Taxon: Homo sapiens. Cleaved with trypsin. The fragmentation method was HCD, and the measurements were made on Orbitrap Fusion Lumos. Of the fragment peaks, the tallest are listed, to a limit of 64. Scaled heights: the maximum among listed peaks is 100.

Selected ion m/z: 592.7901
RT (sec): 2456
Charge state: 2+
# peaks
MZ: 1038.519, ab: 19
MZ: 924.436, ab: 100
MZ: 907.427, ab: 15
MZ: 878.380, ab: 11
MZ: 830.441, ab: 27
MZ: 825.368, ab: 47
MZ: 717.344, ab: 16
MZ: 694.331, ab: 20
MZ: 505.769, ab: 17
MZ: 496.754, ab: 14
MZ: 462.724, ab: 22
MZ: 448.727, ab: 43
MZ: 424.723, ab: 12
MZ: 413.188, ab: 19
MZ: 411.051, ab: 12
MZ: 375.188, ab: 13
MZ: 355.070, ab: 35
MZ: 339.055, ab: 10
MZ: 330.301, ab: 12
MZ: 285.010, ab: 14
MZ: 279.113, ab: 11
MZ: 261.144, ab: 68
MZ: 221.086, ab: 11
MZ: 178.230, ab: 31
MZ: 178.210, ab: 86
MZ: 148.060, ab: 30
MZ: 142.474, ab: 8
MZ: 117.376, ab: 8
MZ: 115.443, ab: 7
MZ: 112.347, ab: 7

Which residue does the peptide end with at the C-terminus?
Glutamate [E].

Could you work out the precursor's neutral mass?
The neutral mass is 1183.566 Da, from (m/z − 1.00728) × 2.

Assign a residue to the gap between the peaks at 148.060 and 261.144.
The match is leucine or isoleucine (L/I): gap 113.084, residue mass 113.084.

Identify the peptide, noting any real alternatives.
HQK[GG]GEMVLE (firm)

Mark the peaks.
148.060 y1
261.144 y2
694.331 b5
825.368 b6
413.188 b6++
924.436 b7
462.724 b7++